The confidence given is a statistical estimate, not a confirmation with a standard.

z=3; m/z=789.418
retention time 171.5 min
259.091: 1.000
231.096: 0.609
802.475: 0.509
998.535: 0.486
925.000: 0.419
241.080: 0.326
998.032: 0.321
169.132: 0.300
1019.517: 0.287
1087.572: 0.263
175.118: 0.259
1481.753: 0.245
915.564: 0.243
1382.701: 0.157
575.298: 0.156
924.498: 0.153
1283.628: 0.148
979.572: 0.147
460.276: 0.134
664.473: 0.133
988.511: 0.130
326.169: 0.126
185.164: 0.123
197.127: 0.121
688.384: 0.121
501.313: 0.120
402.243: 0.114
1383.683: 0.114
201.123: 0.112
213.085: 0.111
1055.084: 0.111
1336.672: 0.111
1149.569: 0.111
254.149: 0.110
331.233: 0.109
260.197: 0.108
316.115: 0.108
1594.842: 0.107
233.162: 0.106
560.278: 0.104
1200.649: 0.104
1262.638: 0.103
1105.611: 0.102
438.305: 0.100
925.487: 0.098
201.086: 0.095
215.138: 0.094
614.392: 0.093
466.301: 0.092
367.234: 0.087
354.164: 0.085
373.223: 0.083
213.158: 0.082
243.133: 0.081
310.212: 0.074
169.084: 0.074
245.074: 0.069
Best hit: EEIFGPVLVVLETETLDEAIK and a sodium ion in place of a proton (+21.982 Da), position not fixed by the fragments
ID confidence: 90%
Protein: Methylmalonate-semialdehyde/malonate-semialdehyde dehydrogenase [acylating], mitochondrial (Aldh6a1, Q9EQ20)
Matched peaks: int. PV-CO 169.132, int. VL-CO 185.164, int. PV 197.127, int. EA 201.086, int. VL 213.158, int. TL 215.138, a2 231.096, b2-H2O 241.080, int. EI 243.133, int. DE 245.074, int. GPV 254.149, b2 259.091, y2 260.197, int. PVL 310.212, int. DEA 316.115, y3 331.233, b3-H2O 354.164, int. GPVL 367.234, y4 460.276, y5 575.298, y6 688.384, y17²⁺ 924.498, y18²⁺ 998.032, y18²⁺ iso1 998.535, y9 1019.517, y11 1283.628, y12 1382.701, y13 1481.753, y14 1594.842

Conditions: Sample organism: Mus musculus. Sample details: treatment: proximity labeling with Lamp1 bait. Digest: trypsin. Mass spectrometer: Q Exactive. Fragmentation method: HCD.